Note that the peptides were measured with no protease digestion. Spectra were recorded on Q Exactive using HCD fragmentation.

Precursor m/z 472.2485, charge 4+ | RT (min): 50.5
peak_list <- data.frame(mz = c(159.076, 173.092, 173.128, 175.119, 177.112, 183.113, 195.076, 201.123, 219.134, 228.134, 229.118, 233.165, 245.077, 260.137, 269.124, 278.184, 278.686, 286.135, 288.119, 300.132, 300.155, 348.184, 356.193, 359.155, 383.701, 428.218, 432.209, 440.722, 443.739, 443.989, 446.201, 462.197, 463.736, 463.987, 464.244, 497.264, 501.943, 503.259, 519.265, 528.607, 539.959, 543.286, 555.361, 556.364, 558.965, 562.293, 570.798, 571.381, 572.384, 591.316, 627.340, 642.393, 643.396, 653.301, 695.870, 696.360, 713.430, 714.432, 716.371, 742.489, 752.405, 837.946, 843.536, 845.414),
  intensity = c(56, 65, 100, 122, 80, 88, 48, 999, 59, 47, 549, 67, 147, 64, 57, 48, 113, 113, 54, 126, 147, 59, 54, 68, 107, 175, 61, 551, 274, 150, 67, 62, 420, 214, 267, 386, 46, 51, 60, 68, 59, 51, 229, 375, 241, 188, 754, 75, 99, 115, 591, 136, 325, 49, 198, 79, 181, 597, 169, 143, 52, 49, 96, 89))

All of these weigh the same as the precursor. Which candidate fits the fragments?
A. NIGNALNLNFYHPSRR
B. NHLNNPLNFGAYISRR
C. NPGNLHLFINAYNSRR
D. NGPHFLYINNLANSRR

Selected: C, NPGNLHLFINAYNSRR.

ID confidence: 99%
Identified fragments:
- 175.12: y1
- 195.08: b2-NH3
- 269.12: b3
- 348.18: y5++
- 383.70: y6++
- 432.21: y7-NH3++
- 440.72: y7++
- 443.74: y15++++
- 443.99: y15++++ iso1
- 464.24: y11+++
- 497.26: y8++
- 501.94: y12+++
- 519.27: int(PGNLH)
- 539.96: y13+++
- 558.97: y14+++
- 570.80: y9++
- 591.32: y15+++
- 627.34: y10++
- 695.87: y11++
- 752.41: y12++
- 837.95: y14++